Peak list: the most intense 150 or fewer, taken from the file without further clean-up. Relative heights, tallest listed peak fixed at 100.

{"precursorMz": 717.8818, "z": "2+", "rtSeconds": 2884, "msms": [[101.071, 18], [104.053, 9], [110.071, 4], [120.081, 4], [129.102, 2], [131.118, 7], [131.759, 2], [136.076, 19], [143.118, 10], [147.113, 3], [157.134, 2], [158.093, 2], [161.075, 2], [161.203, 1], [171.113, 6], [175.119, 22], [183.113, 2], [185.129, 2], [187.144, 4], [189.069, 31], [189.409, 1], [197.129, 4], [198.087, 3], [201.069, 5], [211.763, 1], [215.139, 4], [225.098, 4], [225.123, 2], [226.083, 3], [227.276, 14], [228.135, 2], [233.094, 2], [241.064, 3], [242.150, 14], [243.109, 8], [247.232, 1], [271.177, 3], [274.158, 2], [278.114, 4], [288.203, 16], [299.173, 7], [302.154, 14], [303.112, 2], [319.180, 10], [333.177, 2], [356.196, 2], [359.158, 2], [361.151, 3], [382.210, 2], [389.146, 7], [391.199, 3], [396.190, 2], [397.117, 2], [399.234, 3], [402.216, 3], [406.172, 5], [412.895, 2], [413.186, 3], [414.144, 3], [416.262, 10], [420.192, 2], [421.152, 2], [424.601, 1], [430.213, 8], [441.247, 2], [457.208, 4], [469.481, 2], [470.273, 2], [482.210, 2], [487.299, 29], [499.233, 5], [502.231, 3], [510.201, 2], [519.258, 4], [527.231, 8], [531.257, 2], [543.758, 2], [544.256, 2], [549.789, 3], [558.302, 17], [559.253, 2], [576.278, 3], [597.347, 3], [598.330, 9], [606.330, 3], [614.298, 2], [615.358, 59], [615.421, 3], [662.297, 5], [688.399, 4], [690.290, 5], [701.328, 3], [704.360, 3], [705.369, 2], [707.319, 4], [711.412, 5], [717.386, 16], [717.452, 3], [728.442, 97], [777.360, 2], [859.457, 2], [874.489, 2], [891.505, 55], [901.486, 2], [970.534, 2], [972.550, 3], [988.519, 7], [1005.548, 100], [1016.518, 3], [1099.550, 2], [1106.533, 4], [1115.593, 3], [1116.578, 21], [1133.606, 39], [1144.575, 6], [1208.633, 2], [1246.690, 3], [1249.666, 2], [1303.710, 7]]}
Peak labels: y1 +R at 175.119, y2 +I at 288.203, y3 +Q at 416.262, y4 +A at 487.299, y5 +Q at 615.358, y6 +L at 728.442, y7 +Y at 891.505, y8 +N at 1005.548, y9 +Q at 1133.606, y10 +L at 1246.690, y11 +G at 1303.710, b2 +MG at 189.069, b3 +L at 302.154, b4 +Q at 430.213, b5 +N at 544.256, b6 +Y at 707.319, y1-NH3 at 158.093, y2-NH3 at 271.177, y3-NH3 at 399.234, y4-NH3 at 470.273, y5-NH3 at 598.330, y6-NH3 at 711.412, y8-NH3 at 988.519, y9-NH3 at 1116.578, b4-NH3 at 413.186, b5-NH3 at 527.231, b6-NH3 at 690.290, a2 at 161.075, a3 at 274.158, a4 at 402.216, int(GL-CO) at 143.118, int(GL) at 171.113, int(LQ) at 242.150, int(QN) at 243.109, int(NY) at 278.114, int(GLQ) at 299.173, int(LQN) at 356.196, int(NYL) at 391.199, int(QNY) at 406.172, int(LQAQ) at 441.247, int(LQNY) at 519.258, immonium Q at 101.071, immonium M at 104.053, immonium Y at 136.076
Candidate: MGLQNYLQAQIR
Reliability: 99%
Other contenders: n/a
PTMs: none
Calculated mass: 1433.7449 Da
Explained intensity: 73%
Order not fixed by the main ion series: none

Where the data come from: The sample was digested using trypsin. Method used for fragmentation: HCD.